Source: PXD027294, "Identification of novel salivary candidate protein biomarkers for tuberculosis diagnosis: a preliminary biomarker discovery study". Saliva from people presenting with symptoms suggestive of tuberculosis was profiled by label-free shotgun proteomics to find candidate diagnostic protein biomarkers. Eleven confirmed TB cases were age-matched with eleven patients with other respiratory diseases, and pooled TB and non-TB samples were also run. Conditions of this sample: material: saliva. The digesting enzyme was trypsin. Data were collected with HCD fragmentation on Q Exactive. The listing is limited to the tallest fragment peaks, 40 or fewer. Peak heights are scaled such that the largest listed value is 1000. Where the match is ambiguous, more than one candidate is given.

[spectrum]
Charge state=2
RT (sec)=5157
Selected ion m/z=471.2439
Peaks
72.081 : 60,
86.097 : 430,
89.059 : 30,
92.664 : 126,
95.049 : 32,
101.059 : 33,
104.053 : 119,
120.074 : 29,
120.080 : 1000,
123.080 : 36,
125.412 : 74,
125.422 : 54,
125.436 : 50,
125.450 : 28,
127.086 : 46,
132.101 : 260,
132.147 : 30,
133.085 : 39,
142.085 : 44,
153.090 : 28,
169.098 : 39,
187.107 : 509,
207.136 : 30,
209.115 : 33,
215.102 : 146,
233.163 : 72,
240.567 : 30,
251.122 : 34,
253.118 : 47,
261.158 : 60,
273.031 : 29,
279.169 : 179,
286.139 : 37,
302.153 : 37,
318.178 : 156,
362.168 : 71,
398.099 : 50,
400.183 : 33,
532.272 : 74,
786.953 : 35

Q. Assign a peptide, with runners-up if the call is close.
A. DVFLGMFL
Chance of being right: 0.95

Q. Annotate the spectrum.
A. 132.101 y1; 279.169 y2; 215.102 b2; 362.168 b3; 532.272 b5; 261.158 y2-H2O; 187.107 a2; 302.153 internal LGM; 318.178 internal FLG; 72.081 V immonium; 86.097 L/I immonium; 104.053 M immonium; 120.080 F immonium